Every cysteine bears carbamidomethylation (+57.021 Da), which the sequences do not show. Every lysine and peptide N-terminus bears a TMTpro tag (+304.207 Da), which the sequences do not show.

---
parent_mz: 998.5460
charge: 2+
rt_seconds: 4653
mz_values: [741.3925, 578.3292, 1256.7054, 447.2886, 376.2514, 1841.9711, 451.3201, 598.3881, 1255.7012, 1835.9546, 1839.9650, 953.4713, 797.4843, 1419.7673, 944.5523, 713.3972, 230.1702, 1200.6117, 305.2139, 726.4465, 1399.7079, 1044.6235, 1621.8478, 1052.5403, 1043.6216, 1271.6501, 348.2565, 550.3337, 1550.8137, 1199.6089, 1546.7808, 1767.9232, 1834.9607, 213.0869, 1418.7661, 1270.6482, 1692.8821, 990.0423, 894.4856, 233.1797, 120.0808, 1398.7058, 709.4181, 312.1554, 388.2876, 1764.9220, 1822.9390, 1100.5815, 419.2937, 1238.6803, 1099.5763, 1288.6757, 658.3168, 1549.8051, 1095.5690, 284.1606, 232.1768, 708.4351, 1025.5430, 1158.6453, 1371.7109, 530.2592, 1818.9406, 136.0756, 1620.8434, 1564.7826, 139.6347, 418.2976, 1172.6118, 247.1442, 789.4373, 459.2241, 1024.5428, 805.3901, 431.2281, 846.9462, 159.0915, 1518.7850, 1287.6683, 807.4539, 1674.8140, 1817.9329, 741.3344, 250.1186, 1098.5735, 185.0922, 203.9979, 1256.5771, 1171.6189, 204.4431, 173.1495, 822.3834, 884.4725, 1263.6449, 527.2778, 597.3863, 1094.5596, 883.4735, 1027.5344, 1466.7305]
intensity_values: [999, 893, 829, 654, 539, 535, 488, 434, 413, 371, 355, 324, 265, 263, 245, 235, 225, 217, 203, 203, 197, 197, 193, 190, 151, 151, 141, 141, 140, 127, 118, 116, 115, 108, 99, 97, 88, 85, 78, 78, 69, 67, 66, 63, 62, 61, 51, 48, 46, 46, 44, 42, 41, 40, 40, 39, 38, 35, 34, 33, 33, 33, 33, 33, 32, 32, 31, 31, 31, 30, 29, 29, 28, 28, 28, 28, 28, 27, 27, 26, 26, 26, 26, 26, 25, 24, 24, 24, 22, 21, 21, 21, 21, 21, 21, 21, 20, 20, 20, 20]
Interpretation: AAMYPDVFAQFK (confident)
Modifications: only the fixed ones | Chemical formula: C82[13C]14H144N16[15N]4O23S | Theoretical neutral mass: 1995.0785 Da | Mass error: -0.5 ppm | Backbone bonds with an ion: 11 of 11 | Observed mass: 1995.077 Da | Order not fixed by the main ion series: none
Interpreted peaks:
120.0808: imm F
136.0756: imm Y
185.0922: PD-CO internal
213.0869: PD internal
247.1442: VF internal
305.2139: tag ion
312.1554: PDV internal
348.2565: a1
376.2514: b1
419.2937: a2
447.2886: b2
451.3201: y1
459.2241: PDVF internal
530.2592: PDVFA internal
550.3337: a3
578.3292: b3
598.3881: y2
658.3168: PDVFAQ internal
708.4351: y3-H2O
709.4181: y3-NH3
713.3972: a4
726.4465: y3
741.3925: b4
797.4843: y4
944.5523: y5
953.4713: b6
990.0423: p-NH3++
1024.5428: a7
1025.5430: a7 M+1
1043.6216: y6
1044.6235: y6 M+1
1052.5403: b7
1158.6453: y7
1171.6189: a8
1199.6089: b8
1238.6803: y8-NH3
1255.7012: y8
1270.6482: b9
1271.6501: b9 M+1
1398.7058: b10
1418.7661: y9
1549.8051: y10
1620.8434: y11

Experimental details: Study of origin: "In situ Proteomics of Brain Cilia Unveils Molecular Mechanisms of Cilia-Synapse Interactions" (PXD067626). The sample analysed here came from Mus musculus. The sample: extract: streptavidin-enriched biotinylated proteins; fraction: fraction 9. Cleaved with trypsin. Precursor fragmentation: HCD.